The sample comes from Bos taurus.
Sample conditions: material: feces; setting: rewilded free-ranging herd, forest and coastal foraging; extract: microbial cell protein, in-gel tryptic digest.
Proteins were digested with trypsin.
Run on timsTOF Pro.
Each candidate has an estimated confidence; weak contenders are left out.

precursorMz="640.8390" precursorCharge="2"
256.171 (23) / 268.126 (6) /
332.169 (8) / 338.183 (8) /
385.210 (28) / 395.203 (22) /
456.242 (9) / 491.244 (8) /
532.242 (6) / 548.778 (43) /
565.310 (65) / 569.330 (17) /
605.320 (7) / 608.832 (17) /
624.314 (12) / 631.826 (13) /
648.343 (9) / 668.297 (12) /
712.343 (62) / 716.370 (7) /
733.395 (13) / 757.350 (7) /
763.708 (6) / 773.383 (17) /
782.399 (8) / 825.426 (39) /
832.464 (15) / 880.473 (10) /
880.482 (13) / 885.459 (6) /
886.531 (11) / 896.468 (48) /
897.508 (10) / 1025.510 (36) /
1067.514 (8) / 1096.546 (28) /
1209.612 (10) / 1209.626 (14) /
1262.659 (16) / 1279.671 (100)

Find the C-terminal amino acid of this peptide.
Arginine, symbol R.

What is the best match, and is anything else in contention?
ALAEALM(+15.99)GLGYR
Confidence: confident, 99%

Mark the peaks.
y2 +YR 338.183
y3 +G 395.203
y5 +GL 565.310
y6 +M(+15.99) 712.343
y7 +L 825.426
y8 +A 896.468
y9 +E 1025.510
y10 +A 1096.546
y10++ 548.778
y11 +L 1209.626
y11++ 605.320
b3 +ALA 256.171
b4 +E 385.210
b5 +A 456.242
b6 +L 569.330
b7 +M(+15.99) 716.370
b8 +G 773.383
y6-CH4SO 648.343
y8-CH4SO 832.464
p-H2O++ 631.826

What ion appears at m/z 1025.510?
At m/z 1025.510 the ion is y9, which denotes the last 9 residues (EALMGLGYR), charge 1+.

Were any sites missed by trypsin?
Zero missed sites.

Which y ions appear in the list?
y2, y3, y5, y6, y7, y8, y9, y10 and y11.